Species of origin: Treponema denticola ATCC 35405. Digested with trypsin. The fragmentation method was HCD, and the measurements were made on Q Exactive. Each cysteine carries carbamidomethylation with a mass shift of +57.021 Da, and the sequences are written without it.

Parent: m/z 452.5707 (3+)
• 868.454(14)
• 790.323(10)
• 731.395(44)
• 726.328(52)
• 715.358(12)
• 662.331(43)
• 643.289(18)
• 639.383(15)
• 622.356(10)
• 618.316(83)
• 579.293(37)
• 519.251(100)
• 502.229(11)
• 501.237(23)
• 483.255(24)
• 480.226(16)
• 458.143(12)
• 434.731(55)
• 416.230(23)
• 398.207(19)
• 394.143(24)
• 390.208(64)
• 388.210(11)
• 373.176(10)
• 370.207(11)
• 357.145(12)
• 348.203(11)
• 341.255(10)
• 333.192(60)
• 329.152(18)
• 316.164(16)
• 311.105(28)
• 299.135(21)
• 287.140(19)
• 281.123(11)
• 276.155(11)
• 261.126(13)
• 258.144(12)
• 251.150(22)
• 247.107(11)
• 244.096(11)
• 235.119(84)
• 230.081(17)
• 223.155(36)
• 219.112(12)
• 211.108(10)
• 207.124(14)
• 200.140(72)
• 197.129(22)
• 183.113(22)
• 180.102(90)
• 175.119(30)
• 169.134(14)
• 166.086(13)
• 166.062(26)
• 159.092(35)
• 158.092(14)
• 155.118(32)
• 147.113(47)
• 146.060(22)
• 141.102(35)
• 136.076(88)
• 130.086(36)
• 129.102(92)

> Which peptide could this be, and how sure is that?
1) NIYPHIVENEK	0.99

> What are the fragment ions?
129.10 y1-H2O; 136.08 immonium Y; 618.32 y5; 200.14 a2; 434.73 y7++; 147.11 y1; 731.40 y6; 130.09 y1-NH3; 483.26 y8++; 868.45 y7; 258.14 y2-H2O; 348.20 int PHI; 276.16 y2; 211.11 b2-NH3; 373.18 y3-NH3

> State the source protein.
Bifunctional 2-aminoethylphosphonate cytidylyltransferase/aminotransferase (pntC, Q73MU2), residues 233 to 243.

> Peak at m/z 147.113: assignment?
That's y1 at m/z 147.113, in other words the last residue (K), charge 1+.

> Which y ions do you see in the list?
y1, y2, y5, y6, y7 and y8.

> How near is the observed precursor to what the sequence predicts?
The theoretical value, m/z 452.5700, yields a relative error of +1.6 ppm.